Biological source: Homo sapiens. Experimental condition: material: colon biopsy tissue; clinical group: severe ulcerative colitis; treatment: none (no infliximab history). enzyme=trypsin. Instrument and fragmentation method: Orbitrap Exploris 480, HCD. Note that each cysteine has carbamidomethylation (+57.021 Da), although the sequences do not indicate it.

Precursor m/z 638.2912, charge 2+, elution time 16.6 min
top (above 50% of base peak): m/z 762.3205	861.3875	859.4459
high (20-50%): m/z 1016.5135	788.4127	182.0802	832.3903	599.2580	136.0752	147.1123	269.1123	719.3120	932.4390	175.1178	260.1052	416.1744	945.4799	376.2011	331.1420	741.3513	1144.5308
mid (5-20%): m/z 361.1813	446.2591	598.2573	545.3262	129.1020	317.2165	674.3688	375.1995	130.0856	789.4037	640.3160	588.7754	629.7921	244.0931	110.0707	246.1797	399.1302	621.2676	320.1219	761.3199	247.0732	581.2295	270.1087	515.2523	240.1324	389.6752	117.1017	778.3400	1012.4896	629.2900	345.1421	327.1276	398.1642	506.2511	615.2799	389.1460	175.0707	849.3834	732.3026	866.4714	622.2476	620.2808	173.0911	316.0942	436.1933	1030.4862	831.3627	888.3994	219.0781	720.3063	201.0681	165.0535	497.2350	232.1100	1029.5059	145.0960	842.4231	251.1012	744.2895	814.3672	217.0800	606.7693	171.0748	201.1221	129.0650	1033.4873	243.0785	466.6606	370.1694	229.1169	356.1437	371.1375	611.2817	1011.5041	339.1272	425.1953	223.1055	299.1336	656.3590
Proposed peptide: MDST(-h2o)ANEVEAVK (55%); alternatively MDS(-h2o)TANEVEAVK (35%)
Positional isomers that this scan does not fully resolve.
Source protein: Protein disulfide-isomerase (P4HB, P07237)
Protein positions: 425-436
Measured neutral mass: 1274.568 Da
Peak annotations for the leading candidate: 129.1020 [y_1-18], 130.0856 [y_1-17], 147.1123 [y_1], 219.0781 [a_2], 246.1797 [y_2], 247.0732 [b_2], 316.0942 [b_3-18], 317.2165 [y_3], 398.1642 [int. T(-h2o)ANE], 399.1302 [b_4-18], 446.2591 [y_4], 506.2511 [y_10-18^2], 545.3262 [y_5], 629.2900 [parent-18^2], 629.7921 [parent-18^2+i], 656.3590 [y_6-18], 674.3688 [y_6], 788.4127 [y_7], 842.4231 [y_8-17], 859.4459 [y_8], 1011.5041 [y_10-18], 1012.4896 [y_10-17], 1029.5059 [y_10], 1144.5308 [y_11]